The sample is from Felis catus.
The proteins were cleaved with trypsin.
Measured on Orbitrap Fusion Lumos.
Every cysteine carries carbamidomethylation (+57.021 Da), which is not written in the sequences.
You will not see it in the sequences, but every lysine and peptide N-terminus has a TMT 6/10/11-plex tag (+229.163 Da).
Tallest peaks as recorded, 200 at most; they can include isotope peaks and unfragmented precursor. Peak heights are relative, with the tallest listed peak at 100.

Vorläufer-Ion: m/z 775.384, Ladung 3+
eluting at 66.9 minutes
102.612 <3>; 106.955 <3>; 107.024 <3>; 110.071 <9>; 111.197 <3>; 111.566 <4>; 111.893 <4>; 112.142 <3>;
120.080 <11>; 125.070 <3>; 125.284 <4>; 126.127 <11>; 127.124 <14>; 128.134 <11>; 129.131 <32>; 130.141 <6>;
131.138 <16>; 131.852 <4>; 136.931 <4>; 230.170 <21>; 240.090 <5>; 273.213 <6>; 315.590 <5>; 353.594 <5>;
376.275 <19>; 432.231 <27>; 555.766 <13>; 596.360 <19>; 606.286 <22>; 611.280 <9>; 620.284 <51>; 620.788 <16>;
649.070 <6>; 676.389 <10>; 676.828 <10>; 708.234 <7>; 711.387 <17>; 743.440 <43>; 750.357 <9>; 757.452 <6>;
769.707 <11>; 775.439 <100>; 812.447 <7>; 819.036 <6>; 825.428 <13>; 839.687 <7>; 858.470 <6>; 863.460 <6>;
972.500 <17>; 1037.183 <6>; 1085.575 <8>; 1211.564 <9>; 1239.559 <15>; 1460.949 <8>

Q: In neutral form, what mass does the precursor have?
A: Using (m/z − 1.00728) × 3, the mass is 2323.130 Da.

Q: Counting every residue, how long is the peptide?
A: The peptide is 15 residues long.

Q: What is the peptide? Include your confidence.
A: RQYADCSEIFNDGYK - 0.99

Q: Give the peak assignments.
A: 120.080 (imm. F) | 126.127 (reporter) | 127.124 (reporter) | 128.134 (reporter) | 129.131 (reporter) | 130.141 (reporter) | 131.138 (reporter) | 230.170 (cleaved tag) | 376.275 (y1) | 432.231 (b5 2+) | 555.766 (b7 2+) | 596.360 (y3) | 611.280 (b8-H2O 2+) | 620.284 (b8 2+) | 620.788 (b8 2+ 13C) | 676.828 (b9 2+) | 711.387 (y4) | 750.357 (b10 2+) | 769.707 (p-NH3 3+) | 825.428 (y5) | 863.460 (b5) | 972.500 (y6) | 1085.575 (y7) | 1211.564 (a8) | 1239.559 (b8)

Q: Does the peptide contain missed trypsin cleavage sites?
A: The missed-cleavage count is 1, with no cut after R1.

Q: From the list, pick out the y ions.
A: y1, y3, y4, y5, y6 and y7.

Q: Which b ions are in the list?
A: b5, b7, b8, b9 and b10.